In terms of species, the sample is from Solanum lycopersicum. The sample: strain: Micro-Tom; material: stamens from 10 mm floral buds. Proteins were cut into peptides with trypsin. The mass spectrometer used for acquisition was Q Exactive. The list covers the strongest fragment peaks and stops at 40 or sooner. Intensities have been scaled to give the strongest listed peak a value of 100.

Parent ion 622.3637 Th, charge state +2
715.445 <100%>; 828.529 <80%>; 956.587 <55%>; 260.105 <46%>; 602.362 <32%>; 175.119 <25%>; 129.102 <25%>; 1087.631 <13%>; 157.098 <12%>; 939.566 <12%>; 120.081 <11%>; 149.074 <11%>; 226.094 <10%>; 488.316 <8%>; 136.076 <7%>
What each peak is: 175.12 = y1 +R; 488.32 = y4 +SII; 602.36 = y5 +N; 715.45 = y6 +L; 828.53 = y7 +I; 956.59 = y8 +Q; 1087.63 = y9 +M; 157.10 = b2 +GV; 939.57 = y8-NH3; 129.10 = a2; 260.11 = MQ internal
Rank 1: GVMQILNSIIR (0.99)
PTMs: none
Chemical formula: C54H98N16O15S
Theoretical neutral mass: 1242.7118 Da
Error: +0.8 ppm
Bond coverage: 7 of 10
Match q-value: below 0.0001
Source protein: Aminotransferase class I/classII large domain-containing protein (LOC101265236, A0A3Q7GG75)
Precursor neutral mass: 1242.713 Da
Order taken from the database: G1-V2, S8-I10